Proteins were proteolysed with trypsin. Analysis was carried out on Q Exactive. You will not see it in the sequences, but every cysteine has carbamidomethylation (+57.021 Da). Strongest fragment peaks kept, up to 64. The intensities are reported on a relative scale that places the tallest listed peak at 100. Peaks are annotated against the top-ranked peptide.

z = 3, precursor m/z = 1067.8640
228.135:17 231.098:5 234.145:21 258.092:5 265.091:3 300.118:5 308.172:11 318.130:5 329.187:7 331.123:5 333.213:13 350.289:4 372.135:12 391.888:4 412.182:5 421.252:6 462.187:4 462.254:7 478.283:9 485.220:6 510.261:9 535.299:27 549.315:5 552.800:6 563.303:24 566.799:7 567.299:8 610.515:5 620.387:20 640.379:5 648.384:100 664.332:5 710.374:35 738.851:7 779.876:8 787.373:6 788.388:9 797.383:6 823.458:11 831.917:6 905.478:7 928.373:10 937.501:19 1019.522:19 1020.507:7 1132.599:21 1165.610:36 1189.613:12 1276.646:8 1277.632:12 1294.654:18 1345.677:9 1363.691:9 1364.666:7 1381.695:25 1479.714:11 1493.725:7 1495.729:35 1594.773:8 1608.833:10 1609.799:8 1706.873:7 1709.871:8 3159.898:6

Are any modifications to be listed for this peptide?
No reportable modification.

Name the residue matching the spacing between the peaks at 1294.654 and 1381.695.
The spacing comes out at 87.041. That corresponds to serine (S), residue mass 87.032.

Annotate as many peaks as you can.
234.145 → y2+
333.213 → y3+
462.254 → y4+
563.303 → y5+
710.374 → y6+
823.458 → y7+
937.501 → y8+
1165.610 → y10+
1294.654 → y11+
1381.695 → y12+
1495.729 → y13+
1608.833 → y14+
1709.871 → y15+
228.135 → b2+
478.283 → b4+
535.299 → b5+
648.384 → b6+
905.478 → b8+
1019.522 → b9+
510.261 → b9++
1132.599 → b10+
566.799 → b10++
1189.613 → b11+
1276.646 → b12+
1363.691 → b13+
797.383 → b15++
1706.873 → b16+
1277.632 → y11-NH3+
1364.666 → y12-NH3+
1345.677 → b13-H2O+
788.388 → b15-H2O++
620.387 → a6+
231.098 → ET internal
258.092 → PC internal
300.118 → SET-H2O internal
308.172 → LHG internal
318.130 → SET internal
331.123 → NSE internal
372.135 → PCN internal
485.220 → IPCN internal
567.299 → b10++ iso1

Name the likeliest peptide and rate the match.
VQLHGIPCNLGSSETLNSEVENLFTEVSK
ID confidence: very strong, 99%
Other candidates: nothing close

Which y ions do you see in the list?
y2, y3, y4, y5, y6, y7, y8, y10, y11, y12, y13, y14 and y15.

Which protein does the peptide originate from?
Uncharacterized protein (MDCFG202_LOCUS97544, A0A4U9EL98, Gibberella zeae), residues 68 to 96; the same sequence is also encoded elsewhere (other genes: 1).

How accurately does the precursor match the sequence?
Expected m/z 1067.8626; deviation +1.3 ppm.